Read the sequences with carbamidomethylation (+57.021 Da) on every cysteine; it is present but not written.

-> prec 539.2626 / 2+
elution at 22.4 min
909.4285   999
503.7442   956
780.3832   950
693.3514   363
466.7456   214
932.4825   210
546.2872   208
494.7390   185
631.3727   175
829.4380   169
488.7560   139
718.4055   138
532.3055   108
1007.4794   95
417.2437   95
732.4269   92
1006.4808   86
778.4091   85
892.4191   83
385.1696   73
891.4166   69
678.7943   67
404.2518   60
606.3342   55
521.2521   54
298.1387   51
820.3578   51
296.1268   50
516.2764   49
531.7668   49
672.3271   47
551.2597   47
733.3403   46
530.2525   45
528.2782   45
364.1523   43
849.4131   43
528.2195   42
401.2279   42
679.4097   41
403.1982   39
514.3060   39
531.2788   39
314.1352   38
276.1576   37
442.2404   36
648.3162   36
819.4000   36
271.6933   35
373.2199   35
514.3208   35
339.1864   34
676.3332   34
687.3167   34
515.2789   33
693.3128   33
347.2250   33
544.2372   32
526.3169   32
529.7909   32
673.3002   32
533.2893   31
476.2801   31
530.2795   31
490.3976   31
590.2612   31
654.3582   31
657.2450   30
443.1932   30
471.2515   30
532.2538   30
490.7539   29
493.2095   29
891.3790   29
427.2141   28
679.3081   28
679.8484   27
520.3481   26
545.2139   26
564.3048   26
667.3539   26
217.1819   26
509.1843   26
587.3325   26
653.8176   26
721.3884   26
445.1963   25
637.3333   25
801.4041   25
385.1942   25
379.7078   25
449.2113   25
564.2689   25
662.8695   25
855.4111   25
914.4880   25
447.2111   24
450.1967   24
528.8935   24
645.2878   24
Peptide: APESFEIER
Probability correct: 0.99
Monoisotopic mass: 1076.5138 Da
Intensity explained: 52%
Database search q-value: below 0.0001
Measured neutral mass: 1076.511 Da
Order not shown by the fragments: I7-R9
Assignments: 417.24 y3, 546.29 y4, 693.35 y5, 780.38 y6, 909.43 y7, 1006.48 y8, 503.74 y8++, 298.14 b3, 385.17 b4, 528.28 y4-H2O, 676.33 y5-NH3, 891.42 y7-H2O, 494.74 y8-H2O++, 530.25 parent-H2O++, 314.14 internal-PES, 1007.48 y8 isotope

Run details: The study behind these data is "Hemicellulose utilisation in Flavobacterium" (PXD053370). Sample organism: Flavobacterium sp. F52. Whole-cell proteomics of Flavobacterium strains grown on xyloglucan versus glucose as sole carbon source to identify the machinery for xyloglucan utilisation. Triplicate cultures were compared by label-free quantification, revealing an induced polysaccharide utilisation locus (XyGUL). Sample details: strain: DSM2064 (UW101); material: whole cells; medium: minimal A medium with xyloglucan. Proteolysis: trypsin. These spectra were measured on Orbitrap Fusion.